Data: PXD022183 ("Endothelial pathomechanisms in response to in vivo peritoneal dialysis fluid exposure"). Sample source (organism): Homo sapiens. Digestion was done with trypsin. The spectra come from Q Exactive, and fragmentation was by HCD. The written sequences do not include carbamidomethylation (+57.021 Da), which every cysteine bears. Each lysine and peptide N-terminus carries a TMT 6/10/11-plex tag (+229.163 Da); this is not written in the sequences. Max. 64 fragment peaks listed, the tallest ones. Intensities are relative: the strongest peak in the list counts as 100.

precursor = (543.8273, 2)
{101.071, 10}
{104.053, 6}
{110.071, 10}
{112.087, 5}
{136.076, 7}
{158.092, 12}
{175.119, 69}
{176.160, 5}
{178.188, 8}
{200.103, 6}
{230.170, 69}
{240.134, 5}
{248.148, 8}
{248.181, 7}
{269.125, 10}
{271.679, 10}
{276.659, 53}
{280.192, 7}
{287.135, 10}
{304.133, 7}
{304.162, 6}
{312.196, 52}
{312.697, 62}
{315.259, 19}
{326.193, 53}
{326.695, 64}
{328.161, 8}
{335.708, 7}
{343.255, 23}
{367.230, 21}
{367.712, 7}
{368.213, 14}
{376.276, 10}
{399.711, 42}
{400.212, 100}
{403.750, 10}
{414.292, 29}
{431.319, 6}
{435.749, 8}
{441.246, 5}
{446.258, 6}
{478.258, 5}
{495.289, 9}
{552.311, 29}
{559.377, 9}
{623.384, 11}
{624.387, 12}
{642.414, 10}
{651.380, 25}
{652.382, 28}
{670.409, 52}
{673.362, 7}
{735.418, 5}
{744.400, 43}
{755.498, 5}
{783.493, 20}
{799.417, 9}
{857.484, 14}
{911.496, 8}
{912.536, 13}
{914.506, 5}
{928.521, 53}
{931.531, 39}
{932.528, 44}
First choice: IAQQLER
Reliability: good, 85%
Other possibilities: LAQQLER (speculative, 5%)
Chemical formula: C44[13C]4H84N13[15N]O14; Calculated monoisotopic mass: 1085.6396 Da; Precursor error: +0.4 ppm; Intensity explained: 31%; Cleavages seen: 5 of 6; Observed mass: 1085.640 Da; Stretches of unproven order: none
Matched peaks under the best match: 175.119 is y1, 304.162 is y2, 673.362 is y5, 744.400 is y6, 343.255 is b1, 414.292 is b2, 670.409 is b4, 783.493 is b5, 912.536 is b6, 158.092 is y1-NH3, 287.135 is y2-NH3, 315.259 is a1, 642.414 is a4, 755.498 is a5, 328.161 is internal AQQ, 441.246 is internal AQQL, 101.071 is imm Q, 112.087 is imm R-NH3, 230.170 is tag ion